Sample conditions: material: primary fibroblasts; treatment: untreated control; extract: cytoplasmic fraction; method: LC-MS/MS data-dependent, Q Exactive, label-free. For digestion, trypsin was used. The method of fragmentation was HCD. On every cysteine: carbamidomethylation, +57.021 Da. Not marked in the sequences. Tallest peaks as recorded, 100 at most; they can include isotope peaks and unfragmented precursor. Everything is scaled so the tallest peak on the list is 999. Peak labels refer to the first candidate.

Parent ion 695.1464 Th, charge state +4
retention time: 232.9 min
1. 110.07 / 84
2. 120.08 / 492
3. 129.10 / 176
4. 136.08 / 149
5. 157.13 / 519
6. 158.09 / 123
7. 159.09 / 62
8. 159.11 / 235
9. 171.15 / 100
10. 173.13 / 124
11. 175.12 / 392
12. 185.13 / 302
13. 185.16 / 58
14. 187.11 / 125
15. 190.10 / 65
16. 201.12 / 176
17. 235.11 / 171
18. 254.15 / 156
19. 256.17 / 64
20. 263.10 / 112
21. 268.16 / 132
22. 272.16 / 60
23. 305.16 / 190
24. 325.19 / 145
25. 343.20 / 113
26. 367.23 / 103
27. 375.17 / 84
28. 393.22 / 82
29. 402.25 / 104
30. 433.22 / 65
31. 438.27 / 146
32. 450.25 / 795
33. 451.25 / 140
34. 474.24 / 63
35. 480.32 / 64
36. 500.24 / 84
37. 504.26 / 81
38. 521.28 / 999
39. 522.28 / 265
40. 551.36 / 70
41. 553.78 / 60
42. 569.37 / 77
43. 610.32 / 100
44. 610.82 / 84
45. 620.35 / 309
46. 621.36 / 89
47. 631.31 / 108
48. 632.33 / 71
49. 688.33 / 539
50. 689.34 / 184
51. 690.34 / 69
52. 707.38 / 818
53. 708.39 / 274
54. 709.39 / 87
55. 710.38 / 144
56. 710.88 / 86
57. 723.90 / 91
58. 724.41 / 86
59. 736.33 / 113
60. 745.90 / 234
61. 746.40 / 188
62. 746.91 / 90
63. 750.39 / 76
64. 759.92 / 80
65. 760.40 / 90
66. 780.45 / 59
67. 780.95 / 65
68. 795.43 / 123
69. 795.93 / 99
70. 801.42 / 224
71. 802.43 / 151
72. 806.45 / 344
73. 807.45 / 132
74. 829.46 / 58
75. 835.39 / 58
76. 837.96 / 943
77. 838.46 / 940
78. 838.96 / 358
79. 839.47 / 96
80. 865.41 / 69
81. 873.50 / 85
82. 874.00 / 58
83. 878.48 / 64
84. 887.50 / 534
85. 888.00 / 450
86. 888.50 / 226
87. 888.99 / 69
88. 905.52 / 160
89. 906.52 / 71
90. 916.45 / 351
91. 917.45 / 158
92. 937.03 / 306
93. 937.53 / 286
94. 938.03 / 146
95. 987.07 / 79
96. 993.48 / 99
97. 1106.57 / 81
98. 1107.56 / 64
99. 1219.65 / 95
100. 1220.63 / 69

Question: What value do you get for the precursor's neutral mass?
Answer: By the relation M = (m/z − 1.00728) × 4, M is 2776.556 Da.

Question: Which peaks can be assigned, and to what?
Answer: 175.12 y1 +R; 393.22 y3 +AF; 450.25 y4 +G; 521.28 y5 +A; 620.35 y6 +V; 707.38 y7 +S; 806.45 y8 +V; 905.52 y9 +V; 185.13 b2 +AL; 256.17 b3 +A; 343.20 b4 +S; 569.37 b6 +IL; 723.90 b13 2+; 780.45 b14 2+ +L; 837.96 b15 2+ +D; 887.50 b16 2+ +V; 937.03 b17 2+ +V; 158.09 y1-NH3; 305.16 y2-NH3; 433.22 y4-NH3; 504.26 y5-NH3; 325.19 b4-H2O; 438.27 b5-H2O; 551.36 b6-H2O; 878.48 b16-H2O 2+; 157.13 a2; 159.11 int. VS-CO; 173.13 int. SI-CO; 187.11 int. VS; 201.12 int. SI; 254.15 int. LAS-H2O; 272.16 int. LAS; 500.24 int. RDLD; 110.07 H immonium; 120.08 F immonium; 451.25 y4 iso1; 522.28 y5 iso1; 621.36 y6 iso1; 708.39 y7 iso1; 709.39 y7 iso2; 724.41 b13 2+ iso1; 780.95 b14 2+ iso1; 807.45 y8 iso1; 838.46 b15 2+ iso1; 838.96 b15 2+ iso2; 839.47 b15 2+ iso3; 888.00 b16 2+ iso1; 888.50 b16 2+ iso2; 888.99 b16 2+ iso3; 906.52 y9 iso1; 937.53 b17 2+ iso1; 938.03 b17 2+ iso2

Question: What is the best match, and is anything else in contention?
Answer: ALASILLQDHIRDLDVVVVSVAGAFR - very strong

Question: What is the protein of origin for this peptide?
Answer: Atlastin-3 (ATL3, Q6DD88), residues 45 to 70.

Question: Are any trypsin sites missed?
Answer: Missed after R12; count 1.

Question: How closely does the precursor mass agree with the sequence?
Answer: theoretical_mz=695.1473; error=-1.2 ppm.

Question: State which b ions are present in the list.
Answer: b2, b3, b4, b6, b13, b14, b15, b16 and b17.